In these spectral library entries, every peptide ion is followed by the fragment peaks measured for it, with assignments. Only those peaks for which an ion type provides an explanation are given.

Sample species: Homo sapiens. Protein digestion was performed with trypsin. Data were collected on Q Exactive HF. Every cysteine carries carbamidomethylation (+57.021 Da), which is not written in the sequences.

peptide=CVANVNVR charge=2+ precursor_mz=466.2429
BEGIN PEAKS
72.081 / 21 <imm(V)>
87.055 / 3 <imm(N)>
133.043 / 19 <a1>
158.092 / 4 <y1-17>
175.119 / 15 <y1>
186.088 / 3 <internal-AN>
232.111 / 100 <a2>
260.106 / 18 <b2>
331.141 / 4 <b3>
388.232 / 9 <y3>
487.300 / 8 <y4>
601.340 / 16 <y5>
672.376 / 60 <y6>
771.440 / 4 <y7>
END PEAKS
Conf.: 0.99